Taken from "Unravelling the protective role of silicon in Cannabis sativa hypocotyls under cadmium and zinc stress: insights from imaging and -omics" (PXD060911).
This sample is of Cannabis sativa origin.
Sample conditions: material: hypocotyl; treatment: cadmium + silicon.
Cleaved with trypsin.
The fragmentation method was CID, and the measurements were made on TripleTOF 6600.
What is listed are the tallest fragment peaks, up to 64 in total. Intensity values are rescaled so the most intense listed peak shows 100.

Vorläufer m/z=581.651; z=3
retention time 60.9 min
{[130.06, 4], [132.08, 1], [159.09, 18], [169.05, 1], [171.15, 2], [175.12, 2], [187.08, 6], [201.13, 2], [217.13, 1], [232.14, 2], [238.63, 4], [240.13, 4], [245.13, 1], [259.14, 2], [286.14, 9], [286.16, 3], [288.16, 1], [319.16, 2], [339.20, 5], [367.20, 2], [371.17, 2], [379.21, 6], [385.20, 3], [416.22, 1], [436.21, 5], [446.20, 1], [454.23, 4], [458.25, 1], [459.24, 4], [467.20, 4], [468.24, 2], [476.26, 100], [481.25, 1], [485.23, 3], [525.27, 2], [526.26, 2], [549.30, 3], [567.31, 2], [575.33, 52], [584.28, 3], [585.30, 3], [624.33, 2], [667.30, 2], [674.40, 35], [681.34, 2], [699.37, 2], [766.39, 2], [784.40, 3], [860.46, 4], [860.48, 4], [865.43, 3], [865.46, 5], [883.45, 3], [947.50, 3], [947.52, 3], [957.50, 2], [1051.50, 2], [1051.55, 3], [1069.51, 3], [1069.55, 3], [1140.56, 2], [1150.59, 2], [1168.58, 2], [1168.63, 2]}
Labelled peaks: imm W (159.09), y1 (175.12), internal-PF-CO (217.13), y2 (232.14), y4^2 (238.63), internal-PF (245.13), b3 (286.14), internal-WV (286.16), b4-H2O (367.20), internal-PSW (371.17), y3 (379.21), b4 (385.20), b5-H2O (454.23), y4-H2O (458.25), y4-NH3 (459.24), y4 (476.26), b6-H2O (567.31), y5 (575.33), b7-H2O (624.33), y6 (674.40), b8 (699.37), y7 (860.48), b10-H2O (865.43), b10 (883.45), y8 (947.52), b11-H2O (1051.50), b11 (1069.55), b12-H2O (1150.59), b12 (1168.58)
Proposed peptide: EGVVSLGGPSWVVPFGR
Confidence: almost certain
Matched intensity: 75%; Protein: Peroxidase (A0A803QJ77); Neutral mass: 1741.931 Da